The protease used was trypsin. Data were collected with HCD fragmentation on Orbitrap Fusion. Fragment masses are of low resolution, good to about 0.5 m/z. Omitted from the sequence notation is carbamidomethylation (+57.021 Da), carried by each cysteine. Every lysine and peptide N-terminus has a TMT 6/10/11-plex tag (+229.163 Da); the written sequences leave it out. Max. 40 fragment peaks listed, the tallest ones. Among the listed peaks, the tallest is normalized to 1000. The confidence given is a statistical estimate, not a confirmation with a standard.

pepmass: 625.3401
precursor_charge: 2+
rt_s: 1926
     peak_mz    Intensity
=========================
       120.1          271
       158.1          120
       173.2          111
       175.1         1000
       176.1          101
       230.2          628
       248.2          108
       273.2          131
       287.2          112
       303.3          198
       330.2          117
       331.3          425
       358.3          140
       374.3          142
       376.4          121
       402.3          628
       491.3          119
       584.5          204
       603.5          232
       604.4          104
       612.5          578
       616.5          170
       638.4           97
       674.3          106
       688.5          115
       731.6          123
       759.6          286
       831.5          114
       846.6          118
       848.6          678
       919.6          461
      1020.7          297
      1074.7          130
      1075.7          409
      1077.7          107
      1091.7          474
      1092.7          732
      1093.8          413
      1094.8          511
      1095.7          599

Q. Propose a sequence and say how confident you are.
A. TAPLFSNDR (high)

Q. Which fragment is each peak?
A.
Imm-F 120.1
y1 175.1
y2-NH3 273.2
a1 303.3
b1 331.3
a2 374.3
y6^2 376.4
b2 402.3
y4 491.3
a4 584.5
b4 612.5
precursor-H2O^2 616.5
y5 638.4
b5 759.6
y7-NH3 831.5
b6 846.6
y7 848.6
y8 919.6
b8 1075.7

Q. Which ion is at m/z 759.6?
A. Ion: b5. m/z: 759.6. Corresponds to the first 5 residues (TAPLF), charge 1+.